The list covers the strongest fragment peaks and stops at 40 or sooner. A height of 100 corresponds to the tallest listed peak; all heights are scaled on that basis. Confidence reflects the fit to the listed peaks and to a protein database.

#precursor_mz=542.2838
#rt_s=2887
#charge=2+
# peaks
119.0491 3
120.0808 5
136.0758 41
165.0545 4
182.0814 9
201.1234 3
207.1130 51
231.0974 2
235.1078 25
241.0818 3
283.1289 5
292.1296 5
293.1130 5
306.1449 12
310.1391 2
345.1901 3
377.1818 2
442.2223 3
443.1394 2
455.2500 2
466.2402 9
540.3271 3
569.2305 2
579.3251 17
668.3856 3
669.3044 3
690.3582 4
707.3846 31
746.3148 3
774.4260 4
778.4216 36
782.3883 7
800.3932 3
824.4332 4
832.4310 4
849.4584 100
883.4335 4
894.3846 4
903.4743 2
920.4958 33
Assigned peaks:
m/z 182.0814: y1 +Y
m/z 310.1391: y2 +Q
m/z 466.2402: y3 +R
m/z 579.3251: y4 +L
m/z 707.3846: y5 +Q
m/z 778.4216: y6 +A
m/z 849.4584: y7 +A
m/z 920.4958: y8 +A
m/z 235.1078: b2 +YA
m/z 306.1449: b3 +A
m/z 377.1818: b4 +A
m/z 774.4260: b7 +QLR
m/z 292.1296: y2-H2O
m/z 293.1130: y2-NH3
m/z 690.3582: y5-NH3
m/z 832.4310: y7-NH3
m/z 903.4743: y8-NH3
m/z 207.1130: a2
m/z 136.0758: imm(Y)
Best match: YAAAQLRQY
Probability: 0.99
Mods: none
Formula: C49H74N14O14
Theoretical neutral mass: 1082.5509 Da
Precursor mass error: +2.0 ppm
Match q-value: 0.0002
Source protein: Pre-mRNA-splicing factor SYF2 (SYF2, O95926)

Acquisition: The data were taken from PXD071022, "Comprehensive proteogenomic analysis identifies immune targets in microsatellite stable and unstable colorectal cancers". The sample was prepared from Homo sapiens. Frozen tumour tissue was homogenised and lysed in CHAPS. MHC I complexes were immunoprecipitated with W6/32, eluted with acid and peptides desalted on C18 stage tips. Runs used a nanoLC Aurora 25 cm C18 column with a 106 min gradient on an Orbitrap Ascend in DDA mode. Sample conditions: material: primary tumor tissue (large intestine); clinical group: colorectal adenocarcinoma; extract: HLA class I peptides (W6/32 immunoprecipitation). Digestion protocol: none (no protease). Analysis was carried out on Orbitrap Ascend.